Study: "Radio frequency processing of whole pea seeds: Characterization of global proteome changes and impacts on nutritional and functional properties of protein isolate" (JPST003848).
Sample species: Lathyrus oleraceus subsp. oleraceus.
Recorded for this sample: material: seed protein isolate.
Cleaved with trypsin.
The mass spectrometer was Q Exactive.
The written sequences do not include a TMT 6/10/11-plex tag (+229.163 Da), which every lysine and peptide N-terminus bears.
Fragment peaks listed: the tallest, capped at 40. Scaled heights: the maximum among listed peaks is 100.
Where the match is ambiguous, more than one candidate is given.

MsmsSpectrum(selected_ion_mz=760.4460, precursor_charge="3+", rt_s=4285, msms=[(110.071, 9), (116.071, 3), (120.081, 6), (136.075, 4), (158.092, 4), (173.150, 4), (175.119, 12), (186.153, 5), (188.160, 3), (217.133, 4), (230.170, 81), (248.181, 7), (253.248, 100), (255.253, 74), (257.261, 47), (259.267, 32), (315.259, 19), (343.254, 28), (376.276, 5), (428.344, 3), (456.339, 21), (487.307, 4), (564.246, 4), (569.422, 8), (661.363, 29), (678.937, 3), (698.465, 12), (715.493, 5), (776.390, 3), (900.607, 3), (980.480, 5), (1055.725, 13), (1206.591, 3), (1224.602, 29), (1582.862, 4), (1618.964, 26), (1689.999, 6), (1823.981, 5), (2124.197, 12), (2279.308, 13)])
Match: IIIEKPFGFDALSSQR
Match probability: 99%
Elemental formula: C100[13C]8H173N23[15N]2O28
Error: +3.1 ppm
Intensity explained: 51%
Protein's organism: Pisum sativum
Measured neutral mass: 2278.316 Da
Peak identities: tag ion (230.170) | y11 (1224.602) | y6 (661.363) | b1 (343.254) | b10 (1618.964) | b2 (456.339) | a1 (315.259) | b5 (1055.725) | parent (2279.308) | y1 (175.119) | b4 (698.465) | b3 (569.422) | F immonium (120.081) | b11 (1689.999) | y9 (980.480) | y14 (1823.981) | int. PFGFD (564.246) | y1-NH3 (158.092) | y7 (776.390) | a2 (428.344) | y11-H2O (1206.591) | b8^2 (678.937)